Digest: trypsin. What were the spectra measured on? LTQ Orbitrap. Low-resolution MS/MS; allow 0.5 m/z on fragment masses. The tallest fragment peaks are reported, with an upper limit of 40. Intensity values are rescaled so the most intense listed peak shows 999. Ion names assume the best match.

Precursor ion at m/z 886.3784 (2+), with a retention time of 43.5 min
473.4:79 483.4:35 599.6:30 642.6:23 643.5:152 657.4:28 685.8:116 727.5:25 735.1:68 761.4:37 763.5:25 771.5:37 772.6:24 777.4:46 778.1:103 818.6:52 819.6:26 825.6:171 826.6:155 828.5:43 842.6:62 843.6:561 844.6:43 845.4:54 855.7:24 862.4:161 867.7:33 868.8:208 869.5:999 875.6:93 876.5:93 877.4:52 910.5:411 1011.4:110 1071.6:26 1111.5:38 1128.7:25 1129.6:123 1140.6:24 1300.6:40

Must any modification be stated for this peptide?
Yes - carbamidomethylation on C5, carbamidomethylation on C11 and a heavy SILAC label on R15.

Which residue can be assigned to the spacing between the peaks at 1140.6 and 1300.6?
Here the gap is 160.0, a match for cysteine (C) with carbamidomethylation with its residue mass of 160.0.

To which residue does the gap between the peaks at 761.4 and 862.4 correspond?
Gap of 101.0 observed, consistent with residue mass 101.0 for threonine (T).

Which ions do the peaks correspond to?
483.4 = y4, 643.5 = y5 +C[Carbamidomethyl], 910.5 = y8 +PGI, 1011.4 = y9 +T, 1140.6 = y10 +E, 1300.6 = y11 +C[Carbamidomethyl], 761.4 = b6, 862.4 = b7 +T, 1129.6 = b10 +PGI, 845.4 = b7-NH3, 1111.5 = b10-H2O

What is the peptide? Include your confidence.
DINEC[Carbamidomethyl]ETPGIC[Carbamidomethyl]MNGR[Label:13C(6)]
Confidence: 99%
Alternatives: none in contention

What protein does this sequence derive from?
Fibrillin-1 (Fbn1, Q61554), residues 615 to 629.

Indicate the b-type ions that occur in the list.
b6, b7 and b10.

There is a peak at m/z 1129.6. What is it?
m/z 1129.6 is assigned as b10, that is, the first 10 residues (DINECETPGI), charge 1+.